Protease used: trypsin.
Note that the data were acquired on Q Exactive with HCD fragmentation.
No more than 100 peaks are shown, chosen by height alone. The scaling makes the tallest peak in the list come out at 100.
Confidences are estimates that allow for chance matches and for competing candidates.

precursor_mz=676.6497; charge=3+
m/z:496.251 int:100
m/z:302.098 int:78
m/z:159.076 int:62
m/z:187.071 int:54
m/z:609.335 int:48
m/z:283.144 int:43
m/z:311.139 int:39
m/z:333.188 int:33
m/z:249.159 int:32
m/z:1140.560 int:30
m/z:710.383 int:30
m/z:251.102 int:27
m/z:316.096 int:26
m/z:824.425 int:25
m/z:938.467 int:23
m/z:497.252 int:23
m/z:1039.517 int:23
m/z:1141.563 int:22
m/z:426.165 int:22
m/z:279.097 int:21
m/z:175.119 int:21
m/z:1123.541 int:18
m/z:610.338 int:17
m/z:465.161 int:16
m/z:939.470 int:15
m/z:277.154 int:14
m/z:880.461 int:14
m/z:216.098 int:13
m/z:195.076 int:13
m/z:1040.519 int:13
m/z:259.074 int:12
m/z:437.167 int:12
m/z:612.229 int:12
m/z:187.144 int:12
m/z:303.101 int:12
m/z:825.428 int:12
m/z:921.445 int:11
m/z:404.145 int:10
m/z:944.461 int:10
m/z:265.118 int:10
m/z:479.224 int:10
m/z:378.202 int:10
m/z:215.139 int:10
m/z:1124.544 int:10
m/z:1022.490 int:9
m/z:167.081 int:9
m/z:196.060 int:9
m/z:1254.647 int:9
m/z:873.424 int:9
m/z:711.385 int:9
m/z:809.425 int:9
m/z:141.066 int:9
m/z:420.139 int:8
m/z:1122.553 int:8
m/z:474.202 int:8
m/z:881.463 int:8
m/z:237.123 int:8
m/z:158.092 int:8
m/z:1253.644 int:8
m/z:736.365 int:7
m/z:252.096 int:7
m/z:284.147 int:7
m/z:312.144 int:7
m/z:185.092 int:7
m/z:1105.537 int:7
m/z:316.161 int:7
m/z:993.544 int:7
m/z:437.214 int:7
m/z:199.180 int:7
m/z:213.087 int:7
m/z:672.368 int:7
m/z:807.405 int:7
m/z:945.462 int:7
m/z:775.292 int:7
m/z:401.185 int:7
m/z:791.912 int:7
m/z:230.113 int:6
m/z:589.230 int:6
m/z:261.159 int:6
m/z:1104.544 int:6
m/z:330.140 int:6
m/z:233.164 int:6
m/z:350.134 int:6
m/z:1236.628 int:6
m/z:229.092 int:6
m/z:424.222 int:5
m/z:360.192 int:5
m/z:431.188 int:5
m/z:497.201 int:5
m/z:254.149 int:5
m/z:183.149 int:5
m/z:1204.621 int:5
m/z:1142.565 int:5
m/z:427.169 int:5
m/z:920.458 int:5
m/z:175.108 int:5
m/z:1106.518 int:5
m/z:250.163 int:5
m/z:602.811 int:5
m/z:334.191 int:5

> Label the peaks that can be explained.
* 175.119 = y1 +R
* 333.188 = y3 +GT
* 496.251 = y4 +Y
* 609.335 = y5 +I
* 710.383 = y6 +T
* 824.425 = y7 +N
* 938.467 = y8 +N
* 1039.517 = y9 +T
* 1140.560 = y10 +T
* 1253.644 = y11 +I
* 921.445 = y15++
* 187.071 = b2 +DA
* 302.098 = b3 +D
* 465.161 = b4 +Y
* 612.229 = b5 +F
* 775.292 = b6 +Y
* 158.092 = y1-NH3
* 316.161 = y3-NH3
* 479.224 = y4-NH3
* 807.405 = y7-NH3
* 920.458 = y8-H2O
* 1022.490 = y9-NH3
* 1122.553 = y10-H2O
* 1123.541 = y10-NH3
* 1236.628 = y11-NH3
* 159.076 = a2
* 437.167 = a4
* 187.144 = IT-CO internal
* 215.139 = IT internal
* 216.098 = TN internal
* 229.092 = NN internal
* 249.159 = YI-CO internal
* 251.102 = DY-CO internal
* 277.154 = YI internal
* 279.097 = DY internal
* 283.144 = YF-CO internal
* 311.139 = YF internal
* 330.140 = TNN internal
* 350.134 = ADY internal
* 360.192 = YIT-H2O internal
* 378.202 = YIT internal
* 424.222 = FYI internal
* 426.165 = DYF internal
* 431.188 = TTNN internal
* 474.202 = YFY internal
* 497.201 = ADYF internal
* 589.230 = DYFY internal
* 250.163 = YI-CO internal M+1
* 284.147 = YF-CO internal M+1
* 303.101 = b3 M+1
* 312.144 = YF internal M+1
* 334.191 = y3 M+1
* 427.169 = DYF internal M+1
* 497.252 = y4 M+1
* 610.338 = y5 M+1
* 711.385 = y6 M+1
* 825.428 = y7 M+1
* 939.470 = y8 M+1
* 1040.519 = y9 M+1
* 1124.544 = y10-NH3 M+1
* 1141.563 = y10 M+1
* 1142.565 = y10 M+2
* 1254.647 = y11 M+1

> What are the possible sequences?
DADYFYITTNNTIYGTR 0.99

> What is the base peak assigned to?
The peak at m/z 496.251 is the ion y4, which here means the last 4 residues (YGTR), charge 1+.